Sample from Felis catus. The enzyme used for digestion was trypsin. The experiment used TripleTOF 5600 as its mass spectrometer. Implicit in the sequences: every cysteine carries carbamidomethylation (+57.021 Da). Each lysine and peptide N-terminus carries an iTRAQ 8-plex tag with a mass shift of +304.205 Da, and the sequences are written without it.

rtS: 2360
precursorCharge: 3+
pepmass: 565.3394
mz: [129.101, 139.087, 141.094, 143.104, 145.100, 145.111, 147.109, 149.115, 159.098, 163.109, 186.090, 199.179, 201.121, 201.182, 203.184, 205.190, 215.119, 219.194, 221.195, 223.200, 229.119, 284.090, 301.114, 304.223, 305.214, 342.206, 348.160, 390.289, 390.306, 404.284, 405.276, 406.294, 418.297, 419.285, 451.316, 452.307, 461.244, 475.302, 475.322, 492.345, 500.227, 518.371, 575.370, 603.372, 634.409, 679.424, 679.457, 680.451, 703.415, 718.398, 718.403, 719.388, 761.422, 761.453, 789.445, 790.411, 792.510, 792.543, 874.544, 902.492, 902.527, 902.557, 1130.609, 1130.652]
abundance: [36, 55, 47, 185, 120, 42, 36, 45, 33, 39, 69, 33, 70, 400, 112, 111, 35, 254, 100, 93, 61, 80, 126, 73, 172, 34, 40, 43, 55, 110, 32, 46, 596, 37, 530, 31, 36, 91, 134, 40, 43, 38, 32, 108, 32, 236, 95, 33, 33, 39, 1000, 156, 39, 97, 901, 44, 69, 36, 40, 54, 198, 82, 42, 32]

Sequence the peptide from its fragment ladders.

The precursor's neutral mass is 1692.996 Da, given m/z 565.3394 and charge 3+.

For the y series, read from the C-terminus and start from water plus a proton (19.018):
y1 451.316: +432.298 = K(+304.21)
y3 679.424: +228.108 = a gap that could be D + L/I, or E + V, or M + P
y4 792.510: +113.086 = L/I
Delta mass, final y ion to intact peptide (MH+): 901.49 = a gap, left open

The b ions, taken from the N-terminus, build up from a proton (1.007):
b1 418.297: +417.290 = L/I with the terminal +304.21
b2 475.322: +57.025 = G
b3 603.372: +128.050 = Q
b4 718.403: +115.031 = D
b5 789.445: +71.042 = A
b6 902.527: +113.082 = L/I
b8 1130.652: +228.125 = a gap that could be D + L/I, or E + V
MH+ - H2O - last b ion: 545.34 = a gap, left open

The complement of y 679.424 lies 115.07 from b 1130.652: D
The complement of y 451.316 lies 113.04 from b 1130.652: L/I

For the matched peptide, LGQDALLDLK, the calculated mass is 1693.024 Da. The masses do not tell L from I, so that choice is not read from the ladders.

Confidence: 90%
Peak identities:
201.121: internal LD-CO
229.119: internal LD
301.114: internal GQD
305.214: tag ion
390.306: a1
418.297: b1
451.316: y1
475.322: b2
575.370: a3
603.372: b3
679.424: y3
718.403: b4
789.445: b5
792.510: y4
902.527: b6
1130.652: b8